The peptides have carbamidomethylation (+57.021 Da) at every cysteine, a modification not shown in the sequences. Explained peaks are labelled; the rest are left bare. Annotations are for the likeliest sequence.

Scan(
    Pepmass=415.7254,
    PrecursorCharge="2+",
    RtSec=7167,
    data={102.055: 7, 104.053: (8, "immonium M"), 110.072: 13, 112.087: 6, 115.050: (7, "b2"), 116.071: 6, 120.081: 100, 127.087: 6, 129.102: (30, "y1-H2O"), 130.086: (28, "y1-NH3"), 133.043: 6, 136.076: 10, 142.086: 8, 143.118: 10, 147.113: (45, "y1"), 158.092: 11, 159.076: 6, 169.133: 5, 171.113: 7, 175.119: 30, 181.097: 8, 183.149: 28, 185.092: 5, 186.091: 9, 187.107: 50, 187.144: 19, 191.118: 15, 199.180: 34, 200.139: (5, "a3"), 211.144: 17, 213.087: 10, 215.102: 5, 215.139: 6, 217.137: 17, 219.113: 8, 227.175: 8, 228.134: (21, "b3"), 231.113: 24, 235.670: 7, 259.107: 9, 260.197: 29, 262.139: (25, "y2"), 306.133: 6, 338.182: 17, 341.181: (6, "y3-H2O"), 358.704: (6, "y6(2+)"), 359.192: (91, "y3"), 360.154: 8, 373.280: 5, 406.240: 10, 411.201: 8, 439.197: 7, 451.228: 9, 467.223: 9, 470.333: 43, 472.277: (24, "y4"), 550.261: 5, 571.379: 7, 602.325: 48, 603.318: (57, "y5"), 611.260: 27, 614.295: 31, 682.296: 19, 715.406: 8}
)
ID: GGIMIPDK, 99%
Mass error: -0.6 ppm
Share of listed intensity explained: 30%
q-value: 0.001
From protein: 10 kDa heat shock protein, mitochondrial (Bm13879, A0A1I9GCQ5)
Protein's organism: Brugia malayi
Precursor neutral mass: 829.436 Da
Order taken from the database: none

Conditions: Organism of origin: Brugia malayi. Experimental condition: material: whole worms; time: adult male; treatment: PNGase F deglycosylation in 18O water; extract: total tryptic peptides (no enrichment). Protein digestion was performed with trypsin. Instrument = Q Exactive.